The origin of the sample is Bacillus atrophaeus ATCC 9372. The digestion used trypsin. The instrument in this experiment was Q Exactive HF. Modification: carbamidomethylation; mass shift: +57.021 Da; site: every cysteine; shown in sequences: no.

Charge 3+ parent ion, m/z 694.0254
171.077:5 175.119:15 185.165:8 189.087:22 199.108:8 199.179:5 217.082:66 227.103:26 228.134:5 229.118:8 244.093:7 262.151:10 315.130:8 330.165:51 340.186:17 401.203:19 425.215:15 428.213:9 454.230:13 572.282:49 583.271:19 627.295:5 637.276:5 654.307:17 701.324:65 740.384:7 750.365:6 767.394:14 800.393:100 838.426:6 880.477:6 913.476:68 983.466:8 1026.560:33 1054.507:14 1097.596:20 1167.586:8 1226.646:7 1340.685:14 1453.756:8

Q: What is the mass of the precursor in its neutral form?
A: M = (m/z − 1.00728) × 3 = 2079.054 Da.

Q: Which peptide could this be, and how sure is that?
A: SELAPEINEALIVEFYSR - almost certain

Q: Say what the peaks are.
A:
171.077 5 ?
175.119 15 y1
185.165 8 ?
189.087 22 a2
199.108 8 int(PE-CO)
199.179 5 ?
217.082 66 b2
227.103 26 int(PE)
228.134 5 int(IN)
229.118 8 int(VE)
244.093 7 int(NE)
262.151 10 y2
315.130 8 int(NEA)
330.165 51 b3
340.186 17 int(PEI)
401.203 19 b4
425.215 15 y3
428.213 9 int(INEA)
454.230 13 int(PEIN)
572.282 49 y4
583.271 19 int(PEINE)
627.295 5 b6
637.276 5 ?
654.307 17 int(PEINEA)
701.324 65 y5
740.384 7 b7
750.365 6 ?
767.394 14 ?
800.393 100 y6
838.426 6 ?
880.477 6 ?
913.476 68 y7
983.466 8 b9
1026.560 33 y8
1054.507 14 b10
1097.596 20 y9
1167.586 8 b11
1226.646 7 y10
1340.685 14 y11
1453.756 8 y12

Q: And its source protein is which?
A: Small ribosomal subunit protein uS4 (rpsD, A0ABM5LZZ5), residues 183 to 200.

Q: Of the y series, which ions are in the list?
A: y1, y2, y3, y4, y5, y6, y7, y8, y9, y10, y11 and y12.

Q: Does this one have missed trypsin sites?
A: None.

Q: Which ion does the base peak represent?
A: The signal at m/z 800.393 corresponds to y6, namely the last 6 residues (VEFYSR), charge 1+.